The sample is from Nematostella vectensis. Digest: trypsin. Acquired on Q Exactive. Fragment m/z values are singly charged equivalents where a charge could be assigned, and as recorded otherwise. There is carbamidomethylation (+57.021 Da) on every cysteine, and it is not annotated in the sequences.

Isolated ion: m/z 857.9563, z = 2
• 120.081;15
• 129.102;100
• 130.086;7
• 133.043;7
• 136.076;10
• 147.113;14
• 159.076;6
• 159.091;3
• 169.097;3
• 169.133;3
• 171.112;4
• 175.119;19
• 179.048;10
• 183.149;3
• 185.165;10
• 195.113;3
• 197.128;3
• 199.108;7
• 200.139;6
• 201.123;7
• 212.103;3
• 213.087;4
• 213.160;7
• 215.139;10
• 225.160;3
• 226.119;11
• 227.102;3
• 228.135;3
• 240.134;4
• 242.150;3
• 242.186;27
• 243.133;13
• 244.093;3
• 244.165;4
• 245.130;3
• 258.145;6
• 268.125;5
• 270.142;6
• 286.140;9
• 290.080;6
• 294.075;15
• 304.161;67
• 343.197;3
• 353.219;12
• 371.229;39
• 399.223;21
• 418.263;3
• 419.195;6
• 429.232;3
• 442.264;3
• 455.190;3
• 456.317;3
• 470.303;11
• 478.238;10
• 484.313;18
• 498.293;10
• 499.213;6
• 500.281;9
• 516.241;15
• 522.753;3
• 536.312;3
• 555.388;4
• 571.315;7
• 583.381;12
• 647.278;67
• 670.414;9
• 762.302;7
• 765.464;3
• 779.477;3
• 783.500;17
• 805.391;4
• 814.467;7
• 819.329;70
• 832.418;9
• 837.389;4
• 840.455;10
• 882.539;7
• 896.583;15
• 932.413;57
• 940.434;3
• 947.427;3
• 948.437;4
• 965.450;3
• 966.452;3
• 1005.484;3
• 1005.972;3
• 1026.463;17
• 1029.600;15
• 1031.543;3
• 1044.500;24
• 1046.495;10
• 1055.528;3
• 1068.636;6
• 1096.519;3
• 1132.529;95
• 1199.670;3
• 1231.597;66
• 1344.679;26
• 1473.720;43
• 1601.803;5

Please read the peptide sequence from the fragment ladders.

The 2+ precursor ion, m/z 857.9563, has neutral mass 1713.898 Da.

Beginning at water plus a proton (19.018), read the y ions from the C-terminus:
y1 175.119: +156.101 = R
y2 304.161: +129.042 = E
y4 516.241: +212.080 = tentatively D + P, order unknown
y5 647.278: +131.037 = M
y6 762.302: +115.024 = D
y7 819.329: +57.027 = G
y8 932.413: +113.084 = L/I
y10 1132.529: +200.116 = tentatively L/I + S, or T + V, order unknown
y11 1231.597: +99.068 = V
y12 1344.679: +113.082 = L/I
y13 1473.720: +129.041 = E
The last y ion falls 241.19 short of MH+, which corresponds to tentatively K + L/I, order unknown

With a proton (1.007) as the starting point, the b ladder from the N-terminus reads:
b2 242.186: +241.179 = tentatively K + L/I, order unknown
b3 371.229: +129.043 = E
b4 484.313: +113.084 = L/I
b5 583.381: +99.068 = V
b6 670.414: +87.033 = S
b7 783.500: +113.086 = L/I
b8 896.583: +113.083 = L/I
b10 1068.636: +172.053 = tentatively D + G, order unknown
b11 1199.670: +131.034 = M

Sequence with mass gaps: <241.179>ELVSLLGDM<212.080>ER. Mass does not tell L from I, so L stands for either.

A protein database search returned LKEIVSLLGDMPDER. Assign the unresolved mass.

The gap of 241.179 is LK, calculated 241.179.
The gap of 212.080 is PD, calculated 212.080.
Total: 1713.897 Da calculated, 1713.898 Da from the precursor.

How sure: confident, 99%
Peaks accounted for:
  175.119 y1
  304.161 y2
  516.241 y4
  647.278 y5
  762.302 y6
  819.329 y7
  932.413 y8
  1132.529 y10
  1231.597 y11
  1344.679 y12
  1473.720 y13
  242.186 b2
  371.229 b3
  484.313 b4
  583.381 b5
  670.414 b6
  783.500 b7
  896.583 b8
  1068.636 b10
  1199.670 b11
  499.213 y4-NH3
  225.160 b2-NH3
  353.219 b3-H2O
  456.317 a4
  555.388 a5
  171.112 int(LG)
  185.165 int(IV-CO)
  201.123 int(SL)
  213.087 int(PD)
  213.160 int(IV)
  215.139 int(EI-CO)
  240.134 int(KE-H2O)
  243.133 int(EI)
  258.145 int(KE)
  286.140 int(LGD)
  399.223 int(LLGD)
  429.232 int(EIVS)